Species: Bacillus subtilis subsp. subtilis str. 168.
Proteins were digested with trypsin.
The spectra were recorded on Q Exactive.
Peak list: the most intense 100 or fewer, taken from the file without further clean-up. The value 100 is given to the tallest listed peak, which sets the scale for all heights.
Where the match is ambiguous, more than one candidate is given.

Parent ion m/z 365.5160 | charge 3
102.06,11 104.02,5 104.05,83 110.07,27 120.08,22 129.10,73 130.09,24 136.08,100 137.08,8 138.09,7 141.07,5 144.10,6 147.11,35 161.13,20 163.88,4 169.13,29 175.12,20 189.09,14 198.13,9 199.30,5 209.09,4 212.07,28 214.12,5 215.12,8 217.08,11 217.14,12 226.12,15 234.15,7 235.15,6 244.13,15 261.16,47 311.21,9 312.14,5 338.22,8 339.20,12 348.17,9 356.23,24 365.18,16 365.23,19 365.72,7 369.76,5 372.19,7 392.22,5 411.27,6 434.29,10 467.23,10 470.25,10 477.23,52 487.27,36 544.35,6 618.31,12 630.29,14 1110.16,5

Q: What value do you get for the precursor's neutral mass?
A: With 1.00728 as the proton mass, (m/z − 1.00728) × 3 = 1093.526 Da.

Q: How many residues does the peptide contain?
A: Residue count: 9.

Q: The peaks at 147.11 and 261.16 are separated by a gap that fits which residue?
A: That is a gap of 114.05, so it matches asparagine (N) (residue mass 114.04).

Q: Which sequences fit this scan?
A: KLNMMSENK [99%]

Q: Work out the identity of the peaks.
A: 102.06 Imm-E, 104.05 Imm-M, 129.10 y1-H2O, 130.09 y1-NH3, 147.11 y1, 189.09 int SE-CO, 217.08 int SE, 244.13 y2-NH3, 261.16 y2, 338.22 b3-H2O, 339.20 b3-NH3, 356.23 b3, 372.19 y3-H2O, 470.25 b4-NH3, 477.23 y4, 487.27 b4, 618.31 b5

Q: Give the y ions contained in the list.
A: y1, y2 and y4.

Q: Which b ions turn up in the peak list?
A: b3, b4 and b5.

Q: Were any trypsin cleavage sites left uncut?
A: No cut occurred after K1, so the count is 1.

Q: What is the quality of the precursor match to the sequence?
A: Using the theoretical m/z of 365.5159, one obtains an error of +0.2 ppm.